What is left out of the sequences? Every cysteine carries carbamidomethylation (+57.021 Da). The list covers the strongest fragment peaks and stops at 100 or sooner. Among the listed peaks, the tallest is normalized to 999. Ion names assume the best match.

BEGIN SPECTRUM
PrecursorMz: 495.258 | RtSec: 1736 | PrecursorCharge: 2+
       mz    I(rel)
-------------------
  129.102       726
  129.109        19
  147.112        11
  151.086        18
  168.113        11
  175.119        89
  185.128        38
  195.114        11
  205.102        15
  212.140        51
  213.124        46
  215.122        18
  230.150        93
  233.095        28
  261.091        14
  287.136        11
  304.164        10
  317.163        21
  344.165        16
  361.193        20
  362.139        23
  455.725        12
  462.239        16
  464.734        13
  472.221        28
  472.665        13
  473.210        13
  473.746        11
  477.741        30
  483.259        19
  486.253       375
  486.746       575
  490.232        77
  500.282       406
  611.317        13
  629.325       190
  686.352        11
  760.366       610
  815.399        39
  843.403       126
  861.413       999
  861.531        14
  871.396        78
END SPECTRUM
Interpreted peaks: 175.119 (y1+), 205.102 (internal TM-CO), 212.140 (b2-H2O+), 213.124 (b2-NH3+), 230.150 (b2+), 233.095 (internal TM), 261.091 (internal ME), 287.136 (y2-NH3+), 304.164 (y2+), 344.165 (b3-NH3+), 361.193 (b3+), 362.139 (internal TME), 462.239 (a4+), 472.221 (b4-H2O+), 473.210 (b4-NH3+), 483.259 (y4-NH3+), 486.253 (prec-H2O++), 486.746 (prec-NH3++), 490.232 (b4+), 500.282 (y4+), 611.317 (y5-H2O+), 629.325 (y5+), 686.352 (b6+), 760.366 (y6+), 815.399 (b7+), 843.403 (y7-H2O+), 861.413 (y7+)
Assignment: KTMEPVER, probability 99%
Calculated mass: 988.5012 Da; Intensity explained: 79%; Cleavages seen: 6 of 7; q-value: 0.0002; Observed mass: 988.501 Da

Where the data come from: The biological source of the sample is Schizosaccharomyces pombe. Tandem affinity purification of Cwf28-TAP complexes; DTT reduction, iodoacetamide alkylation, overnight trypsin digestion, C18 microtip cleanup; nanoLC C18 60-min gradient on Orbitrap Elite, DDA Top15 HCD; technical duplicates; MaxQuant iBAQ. Sample conditions: strain: h- cwf28-TAP::KanMX4; genotype: Cwf28 C-terminally TAP-tagged; material: tandem affinity purification eluate from cells; treatment: bait: Cwf28-TAP; medium: YE + 5S, 32 °C; extract: tandem affinity purification, tryptic digest. enzyme=trypsin. The instrument in this experiment was LTQ Orbitrap Elite; ions were fragmented by HCD.